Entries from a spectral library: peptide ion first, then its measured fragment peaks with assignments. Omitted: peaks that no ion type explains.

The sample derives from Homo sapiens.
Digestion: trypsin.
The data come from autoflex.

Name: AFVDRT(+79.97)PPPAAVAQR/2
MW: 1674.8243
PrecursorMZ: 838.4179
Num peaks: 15
374.209 2 y3
473.285 2 y4
473.714 2 b8-H2O++
527.294 2 y5-NH3
566.762 3 b10++
573.330 7 y11-H3PO4++
589.306 4 b5
622.321 6 y11++
672.343 36 b6-H3PO4
770.316 20 b6
789.426 100 parent-H3PO4++
809.461 9 y8
829.411 11 parent-H2O++
906.510 47 y9
1501.726 2 b14
Confidence in the match: very high

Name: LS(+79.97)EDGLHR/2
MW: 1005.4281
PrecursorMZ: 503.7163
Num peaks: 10
175.117 4 y1
312.174 18 y2
447.186 4 y7++
454.731 100 parent-H3PO4++
465.254 5 y4-NH3
482.284 49 y4
597.308 63 y5
726.350 34 y6
795.368 40 y7-H3PO4
893.345 18 y7
Confidence in the match: very high

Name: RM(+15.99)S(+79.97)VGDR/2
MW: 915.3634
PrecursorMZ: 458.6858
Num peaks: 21
240.145 2 b2-CH4SO
304.140 3 b2
330.138 4 y3-NH3
347.165 10 y3
373.161 10 b3-H3PO4
409.698 100 parent-H3PO4++
426.688 65 parent-CH4SO++
446.234 23 y4
449.681 6 parent-H2O++
450.174 2 parent-NH3++
472.236 3 b4-H3PO4
515.253 9 y5-H3PO4
529.249 4 b5-H3PO4
613.231 8 y5
627.229 3 b5
644.276 9 b6-H3PO4
662.288 9 y6-H3PO4
678.256 7 b6-CH4SO
696.266 4 y6-CH4SO
742.254 7 b6
760.266 4 y6
Confidence in the match: very high